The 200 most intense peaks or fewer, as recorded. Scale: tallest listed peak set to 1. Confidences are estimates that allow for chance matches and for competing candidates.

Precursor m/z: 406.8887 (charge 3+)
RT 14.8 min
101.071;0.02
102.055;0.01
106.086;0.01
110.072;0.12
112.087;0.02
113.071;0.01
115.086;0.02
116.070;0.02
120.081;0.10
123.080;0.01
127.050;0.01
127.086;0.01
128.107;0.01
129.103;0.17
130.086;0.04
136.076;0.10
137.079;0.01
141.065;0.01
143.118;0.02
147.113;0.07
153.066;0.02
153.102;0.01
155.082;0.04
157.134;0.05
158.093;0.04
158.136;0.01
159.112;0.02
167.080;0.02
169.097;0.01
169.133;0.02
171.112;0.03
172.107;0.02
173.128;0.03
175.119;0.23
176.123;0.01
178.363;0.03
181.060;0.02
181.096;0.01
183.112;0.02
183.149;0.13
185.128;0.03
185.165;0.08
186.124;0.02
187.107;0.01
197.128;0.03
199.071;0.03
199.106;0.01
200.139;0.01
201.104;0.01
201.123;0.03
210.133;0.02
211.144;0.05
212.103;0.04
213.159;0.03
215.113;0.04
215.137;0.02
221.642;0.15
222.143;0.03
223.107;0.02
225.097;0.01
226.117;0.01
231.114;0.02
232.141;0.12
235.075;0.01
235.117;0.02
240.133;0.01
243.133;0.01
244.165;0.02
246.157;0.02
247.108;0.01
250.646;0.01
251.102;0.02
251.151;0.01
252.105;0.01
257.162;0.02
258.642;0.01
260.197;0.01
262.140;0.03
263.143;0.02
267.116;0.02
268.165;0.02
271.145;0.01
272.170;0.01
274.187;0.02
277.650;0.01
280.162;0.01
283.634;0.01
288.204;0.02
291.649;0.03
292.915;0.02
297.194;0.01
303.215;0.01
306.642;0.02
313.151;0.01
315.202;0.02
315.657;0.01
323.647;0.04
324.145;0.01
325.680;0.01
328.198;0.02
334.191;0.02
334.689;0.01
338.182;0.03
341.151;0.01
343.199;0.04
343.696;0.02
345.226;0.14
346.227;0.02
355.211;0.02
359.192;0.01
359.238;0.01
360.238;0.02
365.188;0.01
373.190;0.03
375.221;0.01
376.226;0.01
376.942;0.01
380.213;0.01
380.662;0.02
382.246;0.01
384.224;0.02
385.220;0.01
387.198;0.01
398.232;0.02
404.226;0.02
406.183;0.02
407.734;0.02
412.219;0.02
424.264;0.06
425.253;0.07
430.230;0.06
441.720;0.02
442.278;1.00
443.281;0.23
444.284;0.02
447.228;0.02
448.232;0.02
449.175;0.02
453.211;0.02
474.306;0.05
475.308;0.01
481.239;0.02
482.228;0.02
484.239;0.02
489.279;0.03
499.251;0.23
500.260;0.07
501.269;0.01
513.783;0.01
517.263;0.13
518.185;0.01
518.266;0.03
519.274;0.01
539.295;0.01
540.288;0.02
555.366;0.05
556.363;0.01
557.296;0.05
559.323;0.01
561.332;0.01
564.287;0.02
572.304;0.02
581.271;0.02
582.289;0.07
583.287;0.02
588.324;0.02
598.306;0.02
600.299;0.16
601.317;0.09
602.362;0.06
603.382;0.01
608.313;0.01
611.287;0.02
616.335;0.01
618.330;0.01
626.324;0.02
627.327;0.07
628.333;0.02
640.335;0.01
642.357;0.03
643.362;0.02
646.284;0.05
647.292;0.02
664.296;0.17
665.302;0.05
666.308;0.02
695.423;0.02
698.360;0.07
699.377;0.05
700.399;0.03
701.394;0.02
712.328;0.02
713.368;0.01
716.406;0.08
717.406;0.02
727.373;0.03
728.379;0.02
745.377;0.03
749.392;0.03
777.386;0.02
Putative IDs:
1. KSVDSM[+15.9949]IPIGR	99%
Calculated mass: 1217.6438 Da | Explained intensity: 49% | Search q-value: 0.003 | Neutral mass: 1217.644 Da | Stretches of unproven order: K1-V3
Fragment assignments:
mz,ion
175.119,y1+
232.141,y2+
345.226,y3+
442.278,y4+
221.642,y4++
555.366,y5+
315.202,b3+
430.230,b4+
517.263,b5+
664.296,b6+
777.386,b7+
158.093,y1-NH3+
215.113,y2-NH3+
328.198,y3-NH3+
424.264,y4-H2O+
425.253,y4-NH3+
199.106,b2-NH3+
297.194,b3-H2O+
412.219,b4-H2O+
499.251,b5-H2O+
600.299,b6-CH4SO+
646.284,b6-H2O+
323.647,b6-H2O++
749.392,a7+
143.118,internal IG-CO
159.112,internal SV-CO
169.097,internal SV-H2O
171.112,internal IG
183.149,internal IP-CO
187.107,internal SV
211.144,internal IP
235.075,internal SM[+15.9949]
268.165,internal PIG
112.087,imm R-NH3
176.123,y1+ isotope
222.143,y4++ isotope
346.227,y3+ isotope
443.281,y4+ isotope
444.284,y4+ 2nd isotope
518.266,b5+ isotope
519.274,b5+ 2nd isotope
647.292,b6-H2O+ isotope
665.302,b6+ isotope
666.308,b6+ 2nd isotope

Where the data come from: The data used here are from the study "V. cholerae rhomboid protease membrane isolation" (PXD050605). The biological material was derived from Vibrio cholerae O1 biovar El Tor str. N16961. The digest was prepared with trypsin. Acquisition was done on Orbitrap Fusion Lumos.